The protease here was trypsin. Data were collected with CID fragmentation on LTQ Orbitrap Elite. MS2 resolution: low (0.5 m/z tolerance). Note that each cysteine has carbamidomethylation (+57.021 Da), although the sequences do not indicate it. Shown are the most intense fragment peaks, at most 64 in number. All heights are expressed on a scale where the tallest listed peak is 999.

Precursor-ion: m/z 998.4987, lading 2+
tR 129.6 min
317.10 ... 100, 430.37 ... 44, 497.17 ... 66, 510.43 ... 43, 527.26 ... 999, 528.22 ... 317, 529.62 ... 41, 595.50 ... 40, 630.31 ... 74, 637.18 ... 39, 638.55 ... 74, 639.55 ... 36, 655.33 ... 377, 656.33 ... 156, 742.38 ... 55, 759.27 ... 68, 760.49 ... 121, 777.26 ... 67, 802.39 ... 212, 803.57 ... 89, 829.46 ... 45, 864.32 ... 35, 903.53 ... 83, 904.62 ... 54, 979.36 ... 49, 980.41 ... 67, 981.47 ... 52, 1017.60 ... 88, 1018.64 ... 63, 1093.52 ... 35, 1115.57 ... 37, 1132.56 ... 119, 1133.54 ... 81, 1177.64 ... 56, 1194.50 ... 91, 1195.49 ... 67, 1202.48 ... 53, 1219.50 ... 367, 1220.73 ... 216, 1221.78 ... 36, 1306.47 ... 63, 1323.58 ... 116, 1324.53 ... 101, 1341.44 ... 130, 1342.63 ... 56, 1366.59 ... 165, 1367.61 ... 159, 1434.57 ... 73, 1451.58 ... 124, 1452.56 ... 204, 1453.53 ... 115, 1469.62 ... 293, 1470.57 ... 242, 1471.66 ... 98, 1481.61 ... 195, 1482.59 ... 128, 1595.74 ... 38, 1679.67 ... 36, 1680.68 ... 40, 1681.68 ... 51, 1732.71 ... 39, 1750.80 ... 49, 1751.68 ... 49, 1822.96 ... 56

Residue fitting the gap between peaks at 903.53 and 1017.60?
The spacing of 114.07 matches asparagine (N), whose residue mass is 114.04.

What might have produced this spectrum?
1. SNLSLDFSDNTFQPLAAR | 99%

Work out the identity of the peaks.
y3 = 317.10, y4 = 430.37, b5-H2O = 497.17, y5 = 527.26, y5 M+1 = 528.22, b6 = 630.31, y6 = 655.33, y6 M+1 = 656.33, b7-H2O = 759.27, b7 = 777.26, y7 = 802.39, y7 M+1 = 803.57, b8 = 864.32, y8 = 903.53, y8 M+1 = 904.62, b9 = 979.36, y9 = 1017.60, y9 M+1 = 1018.64, b10 = 1093.52, y10-NH3 = 1115.57, y10 = 1132.56, y10 M+1 = 1133.54, b11 = 1194.50, b11 M+1 = 1195.49, y11-NH3 = 1202.48, y11 = 1219.50, b12-H2O = 1323.58, b12 = 1341.44, b12 M+1 = 1342.63, y12 = 1366.59, y12 M+1 = 1367.61, b13-H2O = 1451.58, b13-NH3 = 1452.56, b13-NH3 M+1 = 1453.53, b13 = 1469.62, b13 M+1 = 1470.57, y13 = 1481.61, y13 M+1 = 1482.59, b15 = 1679.67, b15 M+1 = 1680.68, y15 = 1681.68, b16-H2O = 1732.71, b16 = 1750.80, b16 M+1 = 1751.68

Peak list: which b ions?
b6, b7, b8, b9, b10, b11, b12, b13, b15 and b16.

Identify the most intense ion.
Ion: y5. m/z: 527.26. Corresponds to the last 5 residues (PLAAR), charge 1+.